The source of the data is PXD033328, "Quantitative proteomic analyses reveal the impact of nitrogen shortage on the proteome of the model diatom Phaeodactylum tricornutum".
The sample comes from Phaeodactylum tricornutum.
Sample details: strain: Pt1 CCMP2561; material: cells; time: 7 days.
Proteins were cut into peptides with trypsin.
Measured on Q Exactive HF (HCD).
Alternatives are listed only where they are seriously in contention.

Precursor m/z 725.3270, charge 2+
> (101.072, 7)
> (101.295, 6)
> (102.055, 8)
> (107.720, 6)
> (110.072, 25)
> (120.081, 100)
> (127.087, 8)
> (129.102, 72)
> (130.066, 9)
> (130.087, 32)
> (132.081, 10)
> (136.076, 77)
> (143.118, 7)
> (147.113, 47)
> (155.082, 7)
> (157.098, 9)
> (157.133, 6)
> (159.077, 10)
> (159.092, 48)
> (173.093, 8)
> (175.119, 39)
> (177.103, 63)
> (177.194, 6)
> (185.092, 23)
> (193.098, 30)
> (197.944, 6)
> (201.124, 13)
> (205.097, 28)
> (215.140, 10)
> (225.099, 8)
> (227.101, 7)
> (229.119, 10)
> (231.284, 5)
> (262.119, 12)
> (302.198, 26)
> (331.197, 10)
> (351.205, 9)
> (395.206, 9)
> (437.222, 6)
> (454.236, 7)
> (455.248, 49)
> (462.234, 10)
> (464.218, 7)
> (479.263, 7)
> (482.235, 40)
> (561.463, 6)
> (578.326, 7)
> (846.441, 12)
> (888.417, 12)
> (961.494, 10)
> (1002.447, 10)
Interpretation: GFGYDGQM(ox)VQGFK - 99%
Modifications: oxidation on M8; Chemical formula: C65H92N16O20S; Error: -0.0 ppm; Explained intensity: 47%; Bonds covered: 6 of 12; From protein: acetylornithine transaminase (PHATRDRAFT_50577, B7GEJ6); Taxon: Phaeodactylum tricornutum; Measured neutral mass: 1448.639 Da; Order not shown by the fragments: G1-F2, Y4-M8, G11-F12
Explained peaks:
m/z 147.113: y(1)
m/z 351.205: y(3)
m/z 479.263: y(4)
m/z 578.326: y(5)
m/z 205.097: b(2)
m/z 262.119: b(3)
m/z 129.102: y(1)-H2O
m/z 130.087: y(1)-NH3
m/z 462.234: y(4)-NH3
m/z 177.103: a(2)
m/z 101.072: immonium Q
m/z 120.081: immonium F
m/z 136.076: immonium Y